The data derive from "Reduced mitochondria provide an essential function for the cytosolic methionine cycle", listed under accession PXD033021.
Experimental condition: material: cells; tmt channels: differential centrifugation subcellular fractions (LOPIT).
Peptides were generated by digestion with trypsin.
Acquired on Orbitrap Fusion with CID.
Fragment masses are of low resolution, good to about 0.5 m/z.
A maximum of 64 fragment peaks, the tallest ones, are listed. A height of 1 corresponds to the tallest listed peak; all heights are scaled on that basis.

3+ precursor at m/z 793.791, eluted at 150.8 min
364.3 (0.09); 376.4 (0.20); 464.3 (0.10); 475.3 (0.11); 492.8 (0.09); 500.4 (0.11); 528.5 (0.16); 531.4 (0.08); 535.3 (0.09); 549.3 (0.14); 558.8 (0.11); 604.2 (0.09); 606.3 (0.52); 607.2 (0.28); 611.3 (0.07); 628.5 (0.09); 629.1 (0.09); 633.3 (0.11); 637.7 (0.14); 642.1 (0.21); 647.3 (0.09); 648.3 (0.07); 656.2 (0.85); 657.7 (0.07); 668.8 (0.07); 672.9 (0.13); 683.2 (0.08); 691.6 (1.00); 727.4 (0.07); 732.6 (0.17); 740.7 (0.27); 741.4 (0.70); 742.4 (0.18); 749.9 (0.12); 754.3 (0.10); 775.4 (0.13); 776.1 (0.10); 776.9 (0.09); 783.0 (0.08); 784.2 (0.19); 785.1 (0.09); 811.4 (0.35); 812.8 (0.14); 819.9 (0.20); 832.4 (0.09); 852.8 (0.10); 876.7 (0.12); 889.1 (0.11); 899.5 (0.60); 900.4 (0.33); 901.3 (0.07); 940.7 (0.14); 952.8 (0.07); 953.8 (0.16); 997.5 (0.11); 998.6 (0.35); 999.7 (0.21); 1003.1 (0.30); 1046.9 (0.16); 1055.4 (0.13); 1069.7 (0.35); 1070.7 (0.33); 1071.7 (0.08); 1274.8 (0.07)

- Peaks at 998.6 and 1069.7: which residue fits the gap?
  The gap is 71.1, which matches alanine (A), residue mass 71.0.

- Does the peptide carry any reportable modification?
  Yes, specifically a TMT 6/10/11-plex tag on the N-terminus.

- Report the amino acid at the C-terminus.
  Residue: arginine (R).

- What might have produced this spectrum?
  [+229.1629]-RPEDAEGLNVAVSALQIVLR (99%)

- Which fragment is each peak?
  500.4 is y4; 628.5 is y5; 741.4 is y6; 899.5 is y8; 998.6 is y9; 1069.7 is y10; 535.3 is y10++; 642.1 is y12++; 727.4 is b4; 364.3 is b4++; 464.3 is b6++; 492.8 is b7++; 549.3 is b8++; 606.3 is b9++; 656.2 is b10++; 691.6 is b11++; 819.9 is b14++; 876.7 is b15++; 940.7 is b16++; 1046.9 is b18++; 611.3 is y5-NH3; 775.4 is b13-H2O++; 997.5 is y19++ or b17++; 742.4 is y6 isotope; 900.4 is y8 isotope; 999.7 is y9 isotope

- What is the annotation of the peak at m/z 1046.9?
  At m/z 1046.9: b18++, corresponding to the first 18 residues (RPEDAEGLNVAVSALQIV), charge 2+.

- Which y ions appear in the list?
  y4, y5, y6, y8, y9, y10 and y12.

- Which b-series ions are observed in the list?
  b4, b6, b7, b8, b9, b10, b11, b14, b15, b16 and b18.